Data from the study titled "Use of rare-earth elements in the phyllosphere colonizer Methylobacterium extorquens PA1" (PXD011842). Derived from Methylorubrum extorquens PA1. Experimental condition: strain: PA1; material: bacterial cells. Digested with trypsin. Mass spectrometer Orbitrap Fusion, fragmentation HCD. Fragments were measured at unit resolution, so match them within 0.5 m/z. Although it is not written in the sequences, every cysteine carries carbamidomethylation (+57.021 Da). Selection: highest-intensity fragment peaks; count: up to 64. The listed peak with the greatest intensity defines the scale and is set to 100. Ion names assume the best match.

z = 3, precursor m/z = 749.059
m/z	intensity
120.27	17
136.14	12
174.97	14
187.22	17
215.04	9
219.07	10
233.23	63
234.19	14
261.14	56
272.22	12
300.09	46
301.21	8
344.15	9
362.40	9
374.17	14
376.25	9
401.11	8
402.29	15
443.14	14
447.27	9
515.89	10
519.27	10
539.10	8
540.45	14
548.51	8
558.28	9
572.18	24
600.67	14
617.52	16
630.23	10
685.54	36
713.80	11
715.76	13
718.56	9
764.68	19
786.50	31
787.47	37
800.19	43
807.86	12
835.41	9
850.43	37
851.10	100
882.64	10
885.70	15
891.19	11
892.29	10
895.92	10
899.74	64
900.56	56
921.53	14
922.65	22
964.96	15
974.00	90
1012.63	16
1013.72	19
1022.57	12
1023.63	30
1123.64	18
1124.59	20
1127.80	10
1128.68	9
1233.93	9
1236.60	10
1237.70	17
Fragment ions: y1+ (174.97), y3+ (443.14), y4+ (572.18), y6+ (786.50), y7+ (899.74), y8+ (1012.63), y9+ (1127.80), y13++ (764.68), y14++ (800.19), y15++ (850.43), y16+++ (600.67), y17++ (974.00), b2+ (187.22), b3+ (300.09), b4+ (447.27), b7+ (718.56), b12++ (617.52), y7-NH3+ (882.64), a3+ (272.22), y5+ or y11++ (685.54), Imm-F (120.27)
Possible sequences:
1. ADIFVTATGNKDIITIEHMR (almost certain)
Elemental formula: C98H161N27O31S; Calculated mass: 2244.1573 Da; Intensity explained: 41%; Bonds covered: 13 of 19; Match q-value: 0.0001; Protein's organism: Methylorubrum extorquens; Order not shown by the fragments: A1-D2, T8-K11, T15-I16, H18-M19